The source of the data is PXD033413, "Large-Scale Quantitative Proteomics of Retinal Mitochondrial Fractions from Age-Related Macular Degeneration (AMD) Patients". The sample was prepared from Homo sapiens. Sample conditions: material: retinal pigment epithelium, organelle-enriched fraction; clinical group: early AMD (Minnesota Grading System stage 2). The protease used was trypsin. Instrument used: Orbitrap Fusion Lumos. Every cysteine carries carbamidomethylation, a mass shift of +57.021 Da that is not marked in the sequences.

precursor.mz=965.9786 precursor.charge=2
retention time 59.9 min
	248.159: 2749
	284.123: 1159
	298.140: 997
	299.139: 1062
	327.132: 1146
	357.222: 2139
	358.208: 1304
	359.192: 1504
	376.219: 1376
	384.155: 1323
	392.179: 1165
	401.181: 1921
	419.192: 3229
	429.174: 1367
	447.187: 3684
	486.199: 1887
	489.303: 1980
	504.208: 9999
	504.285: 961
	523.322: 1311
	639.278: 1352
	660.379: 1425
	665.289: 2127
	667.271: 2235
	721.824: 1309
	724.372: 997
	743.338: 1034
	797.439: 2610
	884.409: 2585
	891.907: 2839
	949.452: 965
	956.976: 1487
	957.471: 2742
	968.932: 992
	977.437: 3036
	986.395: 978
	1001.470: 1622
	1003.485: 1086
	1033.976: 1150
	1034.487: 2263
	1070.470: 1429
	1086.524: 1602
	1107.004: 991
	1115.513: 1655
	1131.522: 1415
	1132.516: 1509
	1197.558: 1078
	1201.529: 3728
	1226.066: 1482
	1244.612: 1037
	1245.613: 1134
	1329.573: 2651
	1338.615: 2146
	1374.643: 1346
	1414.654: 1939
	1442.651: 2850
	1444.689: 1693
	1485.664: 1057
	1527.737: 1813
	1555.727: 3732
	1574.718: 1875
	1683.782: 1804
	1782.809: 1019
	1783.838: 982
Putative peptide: SLRPGEEDEGMQLLQTK
ID confidence: 0.99
Other contenders: n/a
Modifications: none
Error: -2.0 ppm
Bond coverage: 8 of 16
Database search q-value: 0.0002
Source protein: Receptor for retinol uptake STRA6 (STRA6, Q9BX79)
Position in protein: 605-621
Measured neutral mass: 1929.943 Da
Specificity: one end was not made by the enzyme
Residues whose order the peaks leave open: S1-R3, P4-D8, E9-G10, T16-K17
What each peak is:
- 248.159: y2
- 284.123: int PGE
- 357.222: b3
- 358.208: y3-H2O
- 359.192: y3-NH3
- 376.219: y3
- 489.303: y4
- 665.289: b12++
- 721.824: b13++
- 884.409: b8
- 956.976: parent-H2O++
- 957.471: parent-NH3++
- 1070.470: b10
- 1201.529: b11
- 1329.573: b12
- 1414.654: a13
- 1442.651: b13
- 1527.737: a14
- 1555.727: b14
- 1574.718: y14
- 1683.782: b15